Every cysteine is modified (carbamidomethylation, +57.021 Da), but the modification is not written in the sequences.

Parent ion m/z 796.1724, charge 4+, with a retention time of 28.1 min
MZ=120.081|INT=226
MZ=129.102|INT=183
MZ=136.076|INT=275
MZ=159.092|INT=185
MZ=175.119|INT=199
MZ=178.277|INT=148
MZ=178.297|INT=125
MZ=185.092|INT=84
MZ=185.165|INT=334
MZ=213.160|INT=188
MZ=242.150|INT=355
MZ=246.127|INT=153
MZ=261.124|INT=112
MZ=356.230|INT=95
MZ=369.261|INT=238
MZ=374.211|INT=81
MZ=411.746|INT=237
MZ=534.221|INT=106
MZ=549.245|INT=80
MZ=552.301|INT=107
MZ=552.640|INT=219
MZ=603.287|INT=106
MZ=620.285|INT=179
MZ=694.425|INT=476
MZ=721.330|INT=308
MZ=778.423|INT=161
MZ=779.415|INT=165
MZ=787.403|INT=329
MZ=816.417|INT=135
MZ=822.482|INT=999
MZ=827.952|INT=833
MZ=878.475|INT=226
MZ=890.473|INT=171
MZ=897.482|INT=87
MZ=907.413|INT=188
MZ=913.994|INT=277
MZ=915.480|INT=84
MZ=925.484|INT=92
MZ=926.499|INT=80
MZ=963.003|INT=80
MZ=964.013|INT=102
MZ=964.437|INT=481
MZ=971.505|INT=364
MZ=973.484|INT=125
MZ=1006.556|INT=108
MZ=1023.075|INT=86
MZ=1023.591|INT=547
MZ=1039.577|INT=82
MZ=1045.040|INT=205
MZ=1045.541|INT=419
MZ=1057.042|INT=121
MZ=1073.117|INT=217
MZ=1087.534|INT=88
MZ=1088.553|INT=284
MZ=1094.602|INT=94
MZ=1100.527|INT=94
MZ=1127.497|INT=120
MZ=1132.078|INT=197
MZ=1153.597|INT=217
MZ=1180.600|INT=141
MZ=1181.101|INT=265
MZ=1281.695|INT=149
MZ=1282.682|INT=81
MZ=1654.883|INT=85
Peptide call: VIRPLDQPSSFDATPYIKDLFTCTIKR - 0.99
Mods: only the fixed ones
Molecular formula: C144H229N37O42S
Monoisotopic mass: 3180.6642 Da
Share of listed intensity explained: 61%
Bonds covered: 17 of 26
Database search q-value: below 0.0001
Protein match: Cullin-associated NEDD8-dissociated protein 1 (Cand1, Q6ZQ38)
Position in protein: 549-575
Species: Mus musculus
Stretches of unproven order: V1-I2, P4-D6, Y16-I17, D19-L20, T22-K26
Fragment ions: 822.482 -> b7 | 827.952 -> y13^2+ | 694.425 -> b6 | 1045.541 -> y17^2+ 13C | 971.505 -> y16^2+ | 185.165 -> a2 | 787.403 -> y20^3+ | 1088.553 -> y18^2+ | 913.994 -> y15^2+ | 136.076 -> imm. Y | 1181.101 -> y20^2+ 13C | 369.261 -> b3 | 411.746 -> b7^2+ | 120.081 -> imm. F | 878.475 -> y14^2+ | 1153.597 -> y9 | 1045.040 -> y17^2+ | 175.119 -> y1 | 1132.078 -> y19^2+ | 213.160 -> b2 | 779.415 -> y12^2+ | 778.423 -> y6 | 1281.695 -> y10 | 1180.600 -> y20^2+ | 261.124 -> int PY | 1006.556 -> b9 | 552.301 -> y13^3+ | 534.221 -> int PSSFD | 925.484 -> y7 | 1654.883 -> y13 | 185.092 -> int PS | 963.003 -> y16-17^2+

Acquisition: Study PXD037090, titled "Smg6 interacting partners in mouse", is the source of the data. The material is from Mus musculus. Proteins were subjected to digestion with trypsin. Fragment spectra were generated by HCD and measured on LTQ Orbitrap Elite.